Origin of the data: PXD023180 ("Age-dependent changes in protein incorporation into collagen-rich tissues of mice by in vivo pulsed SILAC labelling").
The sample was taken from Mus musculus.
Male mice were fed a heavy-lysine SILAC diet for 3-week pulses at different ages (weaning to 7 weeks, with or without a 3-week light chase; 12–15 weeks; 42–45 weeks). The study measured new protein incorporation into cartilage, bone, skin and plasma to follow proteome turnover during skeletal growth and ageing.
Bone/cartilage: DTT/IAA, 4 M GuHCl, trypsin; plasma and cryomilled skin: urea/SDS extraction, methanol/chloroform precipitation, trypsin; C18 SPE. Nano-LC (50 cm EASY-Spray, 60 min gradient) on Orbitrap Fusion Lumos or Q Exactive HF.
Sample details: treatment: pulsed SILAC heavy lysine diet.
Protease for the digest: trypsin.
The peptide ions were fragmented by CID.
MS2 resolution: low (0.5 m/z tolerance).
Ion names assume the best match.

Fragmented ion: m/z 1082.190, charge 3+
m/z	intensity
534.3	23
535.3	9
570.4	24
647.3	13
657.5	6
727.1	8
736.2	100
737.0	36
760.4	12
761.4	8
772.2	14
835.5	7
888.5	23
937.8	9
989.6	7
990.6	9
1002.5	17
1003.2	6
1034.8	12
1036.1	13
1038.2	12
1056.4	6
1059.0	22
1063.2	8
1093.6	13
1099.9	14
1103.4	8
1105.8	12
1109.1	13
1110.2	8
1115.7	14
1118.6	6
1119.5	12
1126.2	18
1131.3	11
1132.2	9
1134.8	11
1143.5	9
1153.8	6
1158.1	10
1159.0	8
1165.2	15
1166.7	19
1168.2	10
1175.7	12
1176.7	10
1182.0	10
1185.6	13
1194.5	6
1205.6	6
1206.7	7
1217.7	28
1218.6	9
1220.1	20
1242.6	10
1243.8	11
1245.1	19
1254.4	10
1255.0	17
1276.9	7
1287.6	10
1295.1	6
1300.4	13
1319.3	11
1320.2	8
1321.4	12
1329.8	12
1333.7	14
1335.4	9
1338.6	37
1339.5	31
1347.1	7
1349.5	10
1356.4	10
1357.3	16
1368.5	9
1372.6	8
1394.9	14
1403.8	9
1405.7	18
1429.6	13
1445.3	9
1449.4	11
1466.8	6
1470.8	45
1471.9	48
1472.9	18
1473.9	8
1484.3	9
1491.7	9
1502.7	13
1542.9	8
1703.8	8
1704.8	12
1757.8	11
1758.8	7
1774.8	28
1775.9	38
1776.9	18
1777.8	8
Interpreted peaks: 534.3: y4; 647.3: y5; 760.4: y6; 888.5: y7; 989.6: y8; 1217.7: y10; 1470.8: y13; 736.2: y13^2; 937.8: y17^2; 1158.1: y21^2; 1338.6: y25^2; 570.4: b5; 657.5: b6; 1242.6: b12; 1703.8: b16; 1774.8: b17; 1356.4: b26^2; 1206.7: y22-H2O^2; 1063.2: b21-H2O^2; 1119.5: b22-H2O^2; 535.3: y4 iso1; 761.4: y6 iso1; 1218.6: y10 iso1; 1471.9: y13 iso1; 1775.9: b17 iso1
Assignment: DLQNVSTGDVNVEM[Oxidation]NAAPGVDLTQLLNNMR, 0.99
Share of listed intensity explained: 37% | Backbone bonds with an ion: 13 of 29 | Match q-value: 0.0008 | From protein: Keratin, type I cytoskeletal 10 (Krt10, P02535) | Taxon: Mus musculus | Measured neutral mass: 3243.548 Da | Residues the ladder does not order: D1-V5, T7-D9, V10-V12, M14-A16, P18-V20, D21-L22, N27-R30